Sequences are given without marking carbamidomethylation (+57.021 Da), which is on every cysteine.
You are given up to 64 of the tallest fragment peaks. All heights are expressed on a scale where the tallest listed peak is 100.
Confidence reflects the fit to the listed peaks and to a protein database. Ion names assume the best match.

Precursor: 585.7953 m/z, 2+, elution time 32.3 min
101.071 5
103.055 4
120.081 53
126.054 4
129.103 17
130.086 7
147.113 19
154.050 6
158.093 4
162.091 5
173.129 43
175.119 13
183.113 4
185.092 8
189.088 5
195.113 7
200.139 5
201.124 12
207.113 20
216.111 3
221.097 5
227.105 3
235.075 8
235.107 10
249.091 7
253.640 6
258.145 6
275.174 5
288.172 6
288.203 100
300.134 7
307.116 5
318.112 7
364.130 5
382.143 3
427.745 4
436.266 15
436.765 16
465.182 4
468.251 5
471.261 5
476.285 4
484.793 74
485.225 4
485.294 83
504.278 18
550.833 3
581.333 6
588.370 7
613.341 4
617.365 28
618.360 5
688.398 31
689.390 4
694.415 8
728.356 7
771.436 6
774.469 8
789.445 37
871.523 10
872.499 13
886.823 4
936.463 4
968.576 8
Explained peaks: F immonium (120.081), y1-NH3 (158.093), y1 (175.119), a2 (207.113), b2 (235.107), y2 (288.203), b3-H2O (364.130), b3 (382.143), b4-H2O (465.182), y4 (504.278), y5 (617.365), y6 (688.398), y7-H2O (771.436), y7 (789.445)
ID: FSM[Oxidation]TALTDLR
Confidence: 0.99
Elemental formula: C50H83N13O17S | Monoisotopic mass: 1169.5751 Da | Error: +0.8 ppm | Matched intensity: 39% | Source protein: Angiotensinogen (ANGT, B5X4A7) | Location: 358-367 | Organism: Salmo salar
Probable second peptide in the scan: TVPPSVSLLQK (2+), giving y1 (147.113), b2 (201.124), b6 (581.333), y5 (588.370), y7 (774.469), y8 (871.523), y9 (968.576)

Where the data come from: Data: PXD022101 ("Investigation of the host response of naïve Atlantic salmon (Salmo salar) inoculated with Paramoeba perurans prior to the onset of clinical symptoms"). The sample comes from Salmo salar. Digestion protease: trypsin. For these measurements the instrument was Q Exactive and fragmentation was done by HCD.